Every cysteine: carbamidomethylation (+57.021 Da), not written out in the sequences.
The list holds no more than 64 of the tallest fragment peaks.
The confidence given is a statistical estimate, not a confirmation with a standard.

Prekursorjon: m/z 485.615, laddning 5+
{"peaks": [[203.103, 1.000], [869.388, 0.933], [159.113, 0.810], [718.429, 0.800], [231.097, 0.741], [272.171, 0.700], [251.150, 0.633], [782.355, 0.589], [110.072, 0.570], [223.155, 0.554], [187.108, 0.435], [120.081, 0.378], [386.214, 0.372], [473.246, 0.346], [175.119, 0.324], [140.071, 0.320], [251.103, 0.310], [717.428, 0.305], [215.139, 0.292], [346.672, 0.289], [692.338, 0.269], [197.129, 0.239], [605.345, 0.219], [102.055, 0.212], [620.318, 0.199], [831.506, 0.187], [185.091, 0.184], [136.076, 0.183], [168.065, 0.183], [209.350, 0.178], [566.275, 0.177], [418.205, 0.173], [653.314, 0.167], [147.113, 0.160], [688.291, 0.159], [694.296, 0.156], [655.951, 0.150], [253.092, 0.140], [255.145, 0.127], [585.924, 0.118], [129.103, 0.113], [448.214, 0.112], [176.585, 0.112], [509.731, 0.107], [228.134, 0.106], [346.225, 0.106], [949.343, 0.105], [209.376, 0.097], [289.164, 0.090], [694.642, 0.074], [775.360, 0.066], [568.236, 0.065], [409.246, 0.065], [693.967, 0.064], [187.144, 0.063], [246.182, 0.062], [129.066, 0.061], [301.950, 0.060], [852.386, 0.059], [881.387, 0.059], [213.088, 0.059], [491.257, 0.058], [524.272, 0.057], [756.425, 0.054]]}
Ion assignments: [(102.055, "E immonium"), (110.072, "H immonium"), (120.081, "F immonium"), (175.119, "y1"), (203.103, "a2"), (213.088, "b2-H2O"), (231.097, "b2"), (255.145, "y2-NH3"), (272.171, "y2"), (386.214, "y3"), (473.246, "y4"), (509.731, "y8²⁺"), (566.275, "y9²⁺"), (620.318, "y5"), (655.951, "y16³⁺"), (693.967, "y17³⁺"), (694.296, "b12-H2O²⁺"), (881.387, "y7")]
Proposed sequence: TEINSDDHQHDIHNM[Oxidation]FSNPR at M+1
Conf.: toss-up
Alternatives: TEINSDDHEHDIHNM[Oxidation]FSNPR (long shot)
The fragments do not clearly separate these candidates.
Observed mass: 2423.039 Da (M+1 peak)
Another precursor seems to contribute: VSEEDYVK (2+), giving y1 147.113, b2 187.108, y2 246.182, y3 409.246, y4 524.272, y5 653.314, y6 782.355, y7 869.388

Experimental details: This sample is of Arabidopsis thaliana origin. Experimental condition: strain: Columbia-0; genotype: wild type. Protease used: trypsin. The spectra come from Q Exactive HF, and fragmentation was by HCD.